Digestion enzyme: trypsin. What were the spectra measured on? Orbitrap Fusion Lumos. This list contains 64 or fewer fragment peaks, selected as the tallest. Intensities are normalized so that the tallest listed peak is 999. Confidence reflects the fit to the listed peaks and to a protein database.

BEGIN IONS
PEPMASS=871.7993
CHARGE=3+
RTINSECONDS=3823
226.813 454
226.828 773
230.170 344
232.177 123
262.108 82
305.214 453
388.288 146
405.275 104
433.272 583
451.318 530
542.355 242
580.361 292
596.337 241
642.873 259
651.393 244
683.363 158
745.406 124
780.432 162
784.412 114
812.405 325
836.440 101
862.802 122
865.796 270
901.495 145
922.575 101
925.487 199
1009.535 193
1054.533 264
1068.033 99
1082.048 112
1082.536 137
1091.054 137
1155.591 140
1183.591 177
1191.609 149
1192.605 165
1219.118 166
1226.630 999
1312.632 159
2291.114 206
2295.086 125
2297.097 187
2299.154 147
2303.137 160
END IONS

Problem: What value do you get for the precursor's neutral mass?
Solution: 2612.376 Da = 3 × (m/z − 1.00728).

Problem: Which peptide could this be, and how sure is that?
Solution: (tmtpro)-QYSELEEEW(diox)K(tmtpro)AEK(tmtpro), very likely

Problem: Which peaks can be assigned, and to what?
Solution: b1 at 433.272; y1 at 451.318; tag ion at 305.214; b4 at 812.405; y2 at 580.361; parent-H2O^3+ at 865.796; b6 at 1054.533; y5-NH3^2+ at 642.873; y3 at 651.393; y4^2+ at 542.355; b2 at 596.337; b5 at 925.487; y11^2+ at 1009.535; b7 at 1183.591; y7^2+ at 780.432; b8 at 1312.632; b3 at 683.363; y9^2+ at 901.495; y12^2+ at 1091.054; y12-NH3^2+ at 1082.536; a4 at 784.412; b12^2+ at 1082.048; a1 at 405.275; y8-NH3^2+ at 836.440

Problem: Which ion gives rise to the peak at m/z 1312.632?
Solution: m/z 1312.632, ion b8, the first 8 residues (QYSELEEE), charge 1+.

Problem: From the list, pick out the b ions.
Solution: b1, b2, b3, b4, b5, b6, b7, b8 and b12.

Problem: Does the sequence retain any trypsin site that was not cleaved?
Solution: The peptide has 1, after K10.